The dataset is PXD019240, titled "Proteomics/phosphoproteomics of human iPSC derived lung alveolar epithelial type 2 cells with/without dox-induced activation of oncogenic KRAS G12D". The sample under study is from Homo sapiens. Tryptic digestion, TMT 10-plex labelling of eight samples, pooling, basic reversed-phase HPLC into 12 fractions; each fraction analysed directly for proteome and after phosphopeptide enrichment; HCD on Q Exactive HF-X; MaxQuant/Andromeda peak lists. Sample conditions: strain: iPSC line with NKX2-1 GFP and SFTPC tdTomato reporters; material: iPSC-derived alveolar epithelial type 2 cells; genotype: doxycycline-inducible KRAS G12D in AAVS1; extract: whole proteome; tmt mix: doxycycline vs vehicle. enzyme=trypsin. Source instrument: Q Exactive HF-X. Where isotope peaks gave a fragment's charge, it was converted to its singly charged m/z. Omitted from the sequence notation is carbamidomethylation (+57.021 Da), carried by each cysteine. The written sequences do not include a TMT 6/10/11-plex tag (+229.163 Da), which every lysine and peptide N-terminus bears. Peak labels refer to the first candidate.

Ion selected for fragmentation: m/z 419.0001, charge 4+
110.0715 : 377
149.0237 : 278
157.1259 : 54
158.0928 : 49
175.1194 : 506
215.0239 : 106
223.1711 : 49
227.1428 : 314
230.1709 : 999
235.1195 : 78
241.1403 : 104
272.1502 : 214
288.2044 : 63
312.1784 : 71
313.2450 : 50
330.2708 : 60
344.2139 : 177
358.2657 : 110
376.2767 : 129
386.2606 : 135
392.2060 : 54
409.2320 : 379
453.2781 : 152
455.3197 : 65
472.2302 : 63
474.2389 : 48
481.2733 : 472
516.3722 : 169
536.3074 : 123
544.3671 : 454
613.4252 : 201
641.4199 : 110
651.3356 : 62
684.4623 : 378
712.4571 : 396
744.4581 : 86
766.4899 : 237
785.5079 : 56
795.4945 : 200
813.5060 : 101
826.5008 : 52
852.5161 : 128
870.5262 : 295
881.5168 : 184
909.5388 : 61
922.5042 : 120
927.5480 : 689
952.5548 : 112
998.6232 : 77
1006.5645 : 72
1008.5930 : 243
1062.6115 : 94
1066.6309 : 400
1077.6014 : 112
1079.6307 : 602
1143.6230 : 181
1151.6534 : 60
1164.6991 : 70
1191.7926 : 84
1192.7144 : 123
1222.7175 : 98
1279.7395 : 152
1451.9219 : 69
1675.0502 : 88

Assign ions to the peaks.
376.2767: y1 +K, 536.3074: y2 +C, 651.3356: y3 +D, 1008.5930: y4 +K, 1079.6307: y5 +A, 1192.7144: y6 +I, 344.2139: b2 +GG, 481.2733: b3 +H, 241.1403: b3²⁺, 358.2657: y1-H2O, 1062.6115: y5-NH3, 453.2781: a3, 110.0715: imm(H), 230.1709: cleaved tag

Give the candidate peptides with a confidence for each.
- GGHIAKDCK, probability 0.99